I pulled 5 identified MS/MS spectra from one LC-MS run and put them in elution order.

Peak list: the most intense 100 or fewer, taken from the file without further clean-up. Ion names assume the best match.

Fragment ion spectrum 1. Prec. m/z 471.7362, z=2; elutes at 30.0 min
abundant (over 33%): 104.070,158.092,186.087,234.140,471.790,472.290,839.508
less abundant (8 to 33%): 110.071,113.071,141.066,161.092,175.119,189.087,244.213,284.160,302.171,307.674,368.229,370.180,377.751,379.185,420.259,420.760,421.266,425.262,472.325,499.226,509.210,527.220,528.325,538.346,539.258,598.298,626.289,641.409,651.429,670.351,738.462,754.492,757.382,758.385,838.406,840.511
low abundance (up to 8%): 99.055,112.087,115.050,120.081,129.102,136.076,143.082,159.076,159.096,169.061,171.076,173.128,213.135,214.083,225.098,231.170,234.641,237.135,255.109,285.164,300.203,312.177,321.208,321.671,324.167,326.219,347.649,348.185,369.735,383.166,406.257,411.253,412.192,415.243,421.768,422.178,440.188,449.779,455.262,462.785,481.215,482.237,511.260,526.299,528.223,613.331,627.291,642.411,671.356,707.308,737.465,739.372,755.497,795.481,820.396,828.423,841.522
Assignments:
y2: 231.170
y3: 368.229
y4: 455.262
y5: 526.299
y6: 613.331
y7: 670.351
y8: 757.382
y9: 828.423
b2: 186.087
y8-H2O: 739.372
b2-NH3: 169.061
b3-H2O: 255.109
b8-H2O^2: 347.649
a2: 158.092
int SHV: 324.167
int SASH: 383.166
immonium H: 110.071
a2 13C: 159.096
y7 13C: 671.356
y8 13C: 758.385
Matches:
1. NASGSASHVL - secure, 99%
Error: +1.3 ppm
Share of listed intensity explained: 23%
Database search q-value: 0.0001
Source protein: Actin-binding protein, cofilin/tropomyosin family (EHI_186840, C4LVQ1)
Position in protein: 137-146
Precursor neutral mass: 941.458 Da

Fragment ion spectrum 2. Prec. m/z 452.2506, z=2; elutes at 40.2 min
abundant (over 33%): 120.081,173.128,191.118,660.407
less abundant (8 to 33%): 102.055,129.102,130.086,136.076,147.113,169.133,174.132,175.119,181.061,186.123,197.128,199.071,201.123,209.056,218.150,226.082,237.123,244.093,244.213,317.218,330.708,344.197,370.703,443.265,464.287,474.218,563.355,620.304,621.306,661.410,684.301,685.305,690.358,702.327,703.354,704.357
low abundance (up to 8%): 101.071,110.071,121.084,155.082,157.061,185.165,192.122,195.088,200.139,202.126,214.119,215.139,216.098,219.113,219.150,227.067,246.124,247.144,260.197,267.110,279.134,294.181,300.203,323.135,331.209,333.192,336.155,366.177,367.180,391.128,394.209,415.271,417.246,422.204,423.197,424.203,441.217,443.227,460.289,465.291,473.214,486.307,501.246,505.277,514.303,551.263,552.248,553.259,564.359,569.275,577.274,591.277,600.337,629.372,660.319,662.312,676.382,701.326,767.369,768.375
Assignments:
y1: 147.113
y2: 218.150
y3: 317.218
y4: 464.287
y5: 563.355
y6: 660.407
y6^2: 330.708
b2: 244.093
y1-H2O: 129.102
y1-NH3: 130.086
y2-H2O: 200.139
y2-NH3: 201.123
b2-H2O: 226.082
b2-NH3: 227.067
b3-H2O: 323.135
b4-H2O: 422.204
b5-H2O: 569.275
a1: 102.055
a2: 216.098
int PVF: 344.197
int PVFV: 443.265
int PVFVA: 514.303
immonium F: 120.081
immonium F 13C: 121.084
y2-NH3 13C: 202.126
y6^2 13C: 331.209
y4 13C: 465.291
y5 13C: 564.359
y6 13C: 661.410
Matches:
1. ENPVFVAK - secure, 99%
Error: +0.5 ppm
Share of listed intensity explained: 42%
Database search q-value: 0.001
Source protein: Probable threonine--tRNA ligase, cytoplasmic (EHI_103730, C4LVL5)
Position in protein: 74-81
Precursor neutral mass: 902.487 Da

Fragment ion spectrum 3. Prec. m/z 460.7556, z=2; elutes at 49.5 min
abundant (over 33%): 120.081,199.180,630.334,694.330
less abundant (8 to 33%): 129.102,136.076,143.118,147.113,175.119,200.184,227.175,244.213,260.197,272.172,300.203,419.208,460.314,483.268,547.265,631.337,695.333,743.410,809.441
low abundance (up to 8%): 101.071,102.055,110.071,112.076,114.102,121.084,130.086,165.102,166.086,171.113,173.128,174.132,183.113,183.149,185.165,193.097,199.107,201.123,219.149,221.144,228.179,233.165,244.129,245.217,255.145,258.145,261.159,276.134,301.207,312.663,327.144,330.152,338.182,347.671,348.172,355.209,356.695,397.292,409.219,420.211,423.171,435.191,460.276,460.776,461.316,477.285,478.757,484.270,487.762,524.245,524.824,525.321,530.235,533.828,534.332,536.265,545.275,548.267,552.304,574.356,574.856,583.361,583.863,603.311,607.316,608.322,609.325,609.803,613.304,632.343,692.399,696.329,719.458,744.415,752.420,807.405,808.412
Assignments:
y1: 175.119
y2: 272.172
y3: 419.208
y4: 547.265
y5: 694.330
y5^2: 347.671
b2: 227.175
y2-NH3: 255.145
y3-CH4SO: 355.209
y4-CH4SO: 483.268
y4-NH3: 530.235
y5-CH4SO: 630.334
a2: 199.180
int IF-CO: 233.165
int IF: 261.159
int FQ: 276.134
int FQM[Oxidation]: 423.171
immonium Q: 101.071
immonium F: 120.081
immonium F 13C: 121.084
a2 13C: 200.184
b2 13C: 228.179
y5^2 13C: 348.172
y3 13C: 420.211
y4-CH4SO 13C: 484.270
y4 13C: 548.267
y5-CH4SO 13C: 631.337
y5-CH4SO 13C2: 632.343
y5 13C: 695.333
Matches:
1. LIFQM[Oxidation]PR - secure, 99%
Error: +1.8 ppm
Share of listed intensity explained: 60%
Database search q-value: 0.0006
Source protein: Ikappab kinase complex-associated protein (EHI_151220, C4LSG5)
Position in protein: 551-557
Precursor neutral mass: 919.497 Da

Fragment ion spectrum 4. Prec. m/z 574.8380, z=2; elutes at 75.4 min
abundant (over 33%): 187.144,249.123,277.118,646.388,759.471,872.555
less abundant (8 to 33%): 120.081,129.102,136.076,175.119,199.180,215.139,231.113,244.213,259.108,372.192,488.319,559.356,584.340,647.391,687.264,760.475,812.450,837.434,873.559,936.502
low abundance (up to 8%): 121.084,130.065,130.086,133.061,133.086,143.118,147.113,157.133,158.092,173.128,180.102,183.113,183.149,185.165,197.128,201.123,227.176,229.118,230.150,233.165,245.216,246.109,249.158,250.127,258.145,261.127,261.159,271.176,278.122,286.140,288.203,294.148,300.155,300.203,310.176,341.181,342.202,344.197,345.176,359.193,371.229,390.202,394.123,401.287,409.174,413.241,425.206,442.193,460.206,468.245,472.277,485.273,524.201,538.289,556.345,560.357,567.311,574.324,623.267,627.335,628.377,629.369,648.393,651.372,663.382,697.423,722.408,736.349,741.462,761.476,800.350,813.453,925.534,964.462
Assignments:
y1: 175.119
y2: 288.203
y3: 401.287
y4: 488.319
y5: 559.356
y6: 646.388
y7: 759.471
y8: 872.555
b2: 277.118
b3: 390.202
y1-NH3: 158.092
y2-NH3: 271.176
y6-H2O: 628.377
y7-H2O: 741.462
b2-H2O: 259.108
b3-H2O: 372.192
b4-H2O: 485.273
a2: 249.123
int IS-CO: 173.128
int IS-H2O: 183.113
int II-CO: 199.180
int IS: 201.123
int II: 227.176
int FI-CO: 233.165
int SAS: 246.109
int FI: 261.159
int ISAS: 359.193
immonium F: 120.081
immonium F 13C: 121.084
a2 13C: 250.127
b2 13C: 278.122
y5 13C: 560.357
y6 13C: 647.391
y6 13C2: 648.393
y7 13C: 760.475
y7 13C2: 761.476
y8 13C: 873.559
Matches:
1. EFIISASLLR - secure, 99%
Error: +1.2 ppm
Share of listed intensity explained: 61%
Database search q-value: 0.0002
Precursor neutral mass: 1147.661 Da
Likely interfering peptide: KIENVLDILYDDM[Oxidation]K (3+), giving y1 147.113, y2 294.148, b3 371.229, y3 409.174, y4 524.201, b5 584.340, y5 687.264, b6 697.423, y6 800.350, b7 812.450, b8 925.534

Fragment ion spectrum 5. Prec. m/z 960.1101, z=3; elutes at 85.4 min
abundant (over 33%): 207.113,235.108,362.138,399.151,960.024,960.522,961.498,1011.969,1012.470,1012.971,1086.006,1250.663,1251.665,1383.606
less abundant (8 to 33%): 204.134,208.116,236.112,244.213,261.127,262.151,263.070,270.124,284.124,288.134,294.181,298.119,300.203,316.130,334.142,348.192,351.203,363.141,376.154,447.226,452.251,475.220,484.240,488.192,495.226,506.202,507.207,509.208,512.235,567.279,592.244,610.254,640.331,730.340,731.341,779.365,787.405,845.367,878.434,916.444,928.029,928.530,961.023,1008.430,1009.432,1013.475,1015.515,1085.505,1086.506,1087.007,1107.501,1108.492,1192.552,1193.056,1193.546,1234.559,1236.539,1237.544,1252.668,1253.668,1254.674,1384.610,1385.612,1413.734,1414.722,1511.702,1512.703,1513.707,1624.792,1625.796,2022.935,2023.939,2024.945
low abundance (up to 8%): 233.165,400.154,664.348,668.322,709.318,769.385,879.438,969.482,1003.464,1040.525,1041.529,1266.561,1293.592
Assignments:
y2: 204.134
y3: 351.203
y4: 452.251
y5: 567.279
y6: 730.340
y7: 845.367
y8: 1008.430
y9: 1107.501
y10: 1236.539
y11: 1383.606
y12: 1511.702
y13: 1624.792
y17: 2022.935
y17^2: 1011.969
y18^2: 1085.505
y20^2: 1192.552
b2: 235.108
b3: 348.192
b4: 495.226
b5: 610.254
b6: 709.318
b5-H2O: 592.244
a2: 207.113
int IM[Oxidation]: 261.127
int M[Oxidation]D: 263.070
int PGE: 284.124
int M[Oxidation]DV: 362.138
int IM[Oxidation]D: 376.154
int PGED: 399.151
int IM[Oxidation]DV: 475.220
int EVYD: 507.207
int M[Oxidation]DVF: 509.208
int PGEDI: 512.235
int PGEDIK: 640.331
a2 13C: 208.116
b2 13C: 236.112
int M[Oxidation]DV 13C: 363.141
int PGED 13C: 400.154
y6 13C: 731.341
y8 13C: 1009.432
y17^2 13C: 1012.470
y17^2 13C2: 1012.971
y17^2 13C3: 1013.475
y18^2 13C: 1086.006
y18^2 13C2: 1086.506
y18^2 13C3: 1087.007
y20^2 13C: 1193.056
y10 13C: 1237.544
y11 13C: 1384.610
y11 13C2: 1385.612
y12 13C: 1512.703
y12 13C2: 1513.707
y13 13C: 1625.796
y17 13C: 2023.939
y17 13C2: 2024.945
Matches:
1. SFIM[Oxidation]DVFPGEDIKFEVYDYDTFGK - secure, 99%
Error: -0.4 ppm
Share of listed intensity explained: 65%
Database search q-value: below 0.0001
Source protein: C2 domain containing protein (EHI_069320, C4LWM0)
Position in protein: 52-75
Precursor neutral mass: 2877.308 Da

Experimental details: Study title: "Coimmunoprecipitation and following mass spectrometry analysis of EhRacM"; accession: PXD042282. Biological source: Entamoeba histolytica HM-1:IMSS. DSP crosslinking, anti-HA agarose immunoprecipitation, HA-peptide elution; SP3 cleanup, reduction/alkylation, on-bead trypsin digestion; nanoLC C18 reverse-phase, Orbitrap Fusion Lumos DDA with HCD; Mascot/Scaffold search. Recorded for this sample: strain: HM-1:IMSS; material: trophozoites; genotype: empty vector (pEhEx-HA mock); treatment: DSP crosslinking; medium: BIS medium; extract: anti-HA co-immunoprecipitation eluate. Peptides were produced with trypsin as the protease. Run on Orbitrap Fusion Lumos.